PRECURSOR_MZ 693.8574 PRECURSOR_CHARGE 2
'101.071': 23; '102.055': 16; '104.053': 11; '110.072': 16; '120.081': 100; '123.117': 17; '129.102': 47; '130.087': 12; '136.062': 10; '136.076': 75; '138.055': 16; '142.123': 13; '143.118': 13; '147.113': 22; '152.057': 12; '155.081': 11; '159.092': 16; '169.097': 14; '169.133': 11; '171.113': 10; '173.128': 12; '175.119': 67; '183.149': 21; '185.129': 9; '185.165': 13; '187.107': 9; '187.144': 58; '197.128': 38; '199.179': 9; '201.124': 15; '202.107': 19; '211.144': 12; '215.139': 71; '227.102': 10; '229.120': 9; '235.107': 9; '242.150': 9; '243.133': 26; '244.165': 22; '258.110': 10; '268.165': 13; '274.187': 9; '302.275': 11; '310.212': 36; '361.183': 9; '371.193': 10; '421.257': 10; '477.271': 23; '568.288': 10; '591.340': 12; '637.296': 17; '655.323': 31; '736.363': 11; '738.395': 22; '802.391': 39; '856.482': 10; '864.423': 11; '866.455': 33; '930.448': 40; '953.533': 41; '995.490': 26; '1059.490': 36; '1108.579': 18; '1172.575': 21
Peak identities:
mz,ion
175.12,y1 +R
274.19,y2 +V
421.26,y3 +F
568.29,y4 +M(ox)
655.32,y5 +S
802.39,y6 +F
930.45,y7 +Q
1059.49,y8 +E
1172.58,y9 +L
215.14,b2 +LT
738.40,y6-CH4SO
866.46,y7-CH4SO
995.49,y8-CH4SO
1108.58,y9-CH4SO
197.13,b2-H2O
310.21,b3-H2O
187.14,a2
235.11,internal FS
243.13,internal LE
258.11,internal EQ
371.19,internal LEQ
101.07,Q immonium
102.06,E immonium
104.05,M immonium
120.08,F immonium
Proposed sequence: LTLEQFSM(ox)FVR
Confidence in the match: 0.99
PTMs: oxidation on M8
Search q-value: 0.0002
Taxon: Ectocarpus siliculosus
Residues whose order the peaks leave open: L1-T2

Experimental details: Species: Ectocarpus siliculosus. Sample conditions: strain: Ec32; material: histones from isolated nuclei; extract: acid-extracted histones, SDS-PAGE gel band, protease digest. Protease: trypsin. Spectra from Q Exactive HF-X, fragmentation method HCD.